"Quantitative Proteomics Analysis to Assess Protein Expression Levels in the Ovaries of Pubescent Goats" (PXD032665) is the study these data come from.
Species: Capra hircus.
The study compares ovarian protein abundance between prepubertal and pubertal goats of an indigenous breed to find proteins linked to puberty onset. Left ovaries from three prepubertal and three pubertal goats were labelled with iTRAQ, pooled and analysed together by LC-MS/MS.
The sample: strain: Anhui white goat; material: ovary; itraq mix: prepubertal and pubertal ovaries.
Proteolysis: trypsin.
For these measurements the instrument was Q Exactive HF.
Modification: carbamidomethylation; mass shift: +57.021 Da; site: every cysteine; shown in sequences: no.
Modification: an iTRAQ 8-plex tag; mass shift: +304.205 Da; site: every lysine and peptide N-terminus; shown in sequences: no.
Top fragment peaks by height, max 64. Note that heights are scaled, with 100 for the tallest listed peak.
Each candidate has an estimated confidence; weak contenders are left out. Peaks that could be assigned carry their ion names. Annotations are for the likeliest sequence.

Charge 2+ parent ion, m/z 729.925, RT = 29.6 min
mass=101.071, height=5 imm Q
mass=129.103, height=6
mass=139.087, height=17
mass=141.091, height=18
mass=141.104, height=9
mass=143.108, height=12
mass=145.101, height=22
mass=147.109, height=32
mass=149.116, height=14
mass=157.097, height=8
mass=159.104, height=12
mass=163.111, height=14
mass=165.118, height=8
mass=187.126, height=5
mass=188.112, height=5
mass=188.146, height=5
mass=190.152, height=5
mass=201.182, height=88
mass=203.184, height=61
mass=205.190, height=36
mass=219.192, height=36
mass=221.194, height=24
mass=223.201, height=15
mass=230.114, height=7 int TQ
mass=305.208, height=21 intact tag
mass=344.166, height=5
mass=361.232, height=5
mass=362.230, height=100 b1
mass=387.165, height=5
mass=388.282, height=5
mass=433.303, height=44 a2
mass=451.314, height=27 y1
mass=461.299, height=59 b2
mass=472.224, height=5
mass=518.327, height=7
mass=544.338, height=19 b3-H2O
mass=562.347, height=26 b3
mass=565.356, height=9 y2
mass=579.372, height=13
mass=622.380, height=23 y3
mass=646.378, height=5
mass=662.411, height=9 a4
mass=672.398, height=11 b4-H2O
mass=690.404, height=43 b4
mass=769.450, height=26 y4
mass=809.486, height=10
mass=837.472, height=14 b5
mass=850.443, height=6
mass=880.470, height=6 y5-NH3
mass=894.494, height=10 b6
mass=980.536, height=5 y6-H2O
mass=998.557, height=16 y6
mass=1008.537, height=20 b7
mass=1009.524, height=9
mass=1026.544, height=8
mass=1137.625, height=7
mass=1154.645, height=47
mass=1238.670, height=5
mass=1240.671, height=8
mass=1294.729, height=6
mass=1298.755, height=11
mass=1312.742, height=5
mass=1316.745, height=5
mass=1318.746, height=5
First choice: GVTQFGNK
Assignment confidence: 0.99
Modified residues: only the fixed ones
Elemental formula: C51[13C]14H107N17[15N]2O18
Calculated monoisotopic mass: 1457.8452 Da
Intensity explained: 44%
Protein's organism: Capra hircus
Precursor neutral mass: 1457.835 Da
Order taken from the database: none